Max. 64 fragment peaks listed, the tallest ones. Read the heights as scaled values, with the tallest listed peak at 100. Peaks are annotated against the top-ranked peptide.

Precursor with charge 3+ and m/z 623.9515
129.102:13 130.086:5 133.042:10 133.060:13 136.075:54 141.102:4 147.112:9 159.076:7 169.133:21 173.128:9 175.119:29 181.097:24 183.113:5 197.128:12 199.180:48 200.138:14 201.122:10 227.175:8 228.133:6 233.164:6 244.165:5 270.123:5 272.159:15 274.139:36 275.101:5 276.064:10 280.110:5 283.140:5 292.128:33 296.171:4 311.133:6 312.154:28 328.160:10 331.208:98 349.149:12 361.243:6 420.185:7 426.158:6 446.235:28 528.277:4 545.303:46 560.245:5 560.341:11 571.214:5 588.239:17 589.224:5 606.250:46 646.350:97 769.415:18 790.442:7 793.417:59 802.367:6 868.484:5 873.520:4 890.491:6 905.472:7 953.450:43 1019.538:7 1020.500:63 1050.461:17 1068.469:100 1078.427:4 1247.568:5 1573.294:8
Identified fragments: 175.119 (y1+ +R), 331.208 (y3+ +GV), 446.235 (y4+ +D), 545.303 (y5+ +V), 646.350 (y6+ +T), 793.417 (y7+ +F), 953.450 (y8+ +C(cam)), 1068.469 (y9+ +D), 292.128 (b2+ +YQ), 349.149 (b3+ +G), 420.185 (b4+ +A), 606.250 (b6+ +AD), 802.367 (b8+ +PV), 528.277 (y5-NH3+), 1050.461 (y9-H2O+), 1247.568 (y11-NH3+), 275.101 (b2-NH3+), 588.239 (b6-H2O+), 589.224 (b6-NH3+), 169.133 (int(PV-CO)), 173.128 (int(TV-CO)), 183.113 (int(TV-H2O)), 197.128 (int(PV)), 201.122 (int(TV)), 276.064 (int(DC(cam))), 312.154 (int(DPV)), 328.160 (int(QGAA)), 133.042 (imm. C(cam)), 136.075 (imm. Y)
Peptide: YQGAADPVDC(cam)FTVDGVR
ID confidence: very high, 99%
Other contenders: none close
PTMs: carbamidomethylation on C10
Chemical formula: C80H120N22O28S
Monoisotopic mass: 1868.8363 Da
Precursor mass error: -1.9 ppm
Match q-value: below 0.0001
Protein's organism: Schistosoma mansoni
Measured neutral mass: 1868.833 Da
Order taken from the database: Y1-Q2, A5-D6, P7-V8, G15-V16
Apparently also in the isolation window: LIDDMVAQTLK/2 at m/z 623.84, with 147.112 (y1+), 227.175 (b2+), 361.243 (y3+), 560.341 (y5+), 790.442 (y7+), 905.472 (y8+), 1020.500 (y9+)

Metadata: The biological material was derived from Schistosoma mansoni. Recorded for this sample: material: esophageal fragment of adult worm; time: adult, 45 days after mouse infection. Peptides were produced with trypsin as the protease. The spectra were recorded on Q Exactive HF.